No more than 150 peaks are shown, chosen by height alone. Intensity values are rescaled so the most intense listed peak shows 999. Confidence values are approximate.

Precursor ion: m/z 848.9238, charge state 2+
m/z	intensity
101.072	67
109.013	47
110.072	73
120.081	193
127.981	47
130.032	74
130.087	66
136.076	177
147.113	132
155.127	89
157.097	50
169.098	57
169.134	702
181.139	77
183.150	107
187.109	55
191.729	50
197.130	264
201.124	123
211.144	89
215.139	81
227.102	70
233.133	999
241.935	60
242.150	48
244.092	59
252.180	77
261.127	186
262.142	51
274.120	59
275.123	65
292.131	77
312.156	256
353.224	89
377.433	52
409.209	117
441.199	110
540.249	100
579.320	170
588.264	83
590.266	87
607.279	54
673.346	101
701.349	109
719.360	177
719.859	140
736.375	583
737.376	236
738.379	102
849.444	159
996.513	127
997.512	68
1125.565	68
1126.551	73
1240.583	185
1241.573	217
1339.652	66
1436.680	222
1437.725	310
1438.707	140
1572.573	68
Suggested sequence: M[+15.9949]LPVDEFLPVMFDK - 99%
Modifications: oxidation on M1
Molecular formula: C79H121N15O22S2
Monoisotopic mass: 1695.8252 Da
Cleavages seen: 10 of 13
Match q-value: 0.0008
Source protein: Procollagen galactosyltransferase 1 (COLGALT1, Q8NBJ5)
Protein's organism: Homo sapiens
Residues the ladder does not order: M1-L2, F7-L8, P9-V10
Marked peaks:
immonium F 120.08
y_1-NH3 130.09
y_1 147.11
b_2-CH4SO 197.13
a_2 233.13
b_2 261.13
y_2 262.14
int PVD 312.16
y_3 409.21
int PVDE 441.20
y_4 540.25
int PVDEF 588.26
int PVMFD 590.27
int PVDEFL 701.35
y_6 736.38
y_6 M+1 737.38
y_6 M+2 738.38
y_8 996.51
y_8 M+1 997.51
y_9 1125.57
y_10 1240.58
y_11 1339.65

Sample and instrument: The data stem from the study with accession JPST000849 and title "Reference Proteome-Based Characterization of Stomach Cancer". The specimen is from Homo sapiens. Recorded for this sample: strain: SNU-16; material: cells; health: stomach cancer; fraction: fraction 6. Proteins were proteolysed with trypsin. Instrument = Q Exactive; fragmentation = HCD.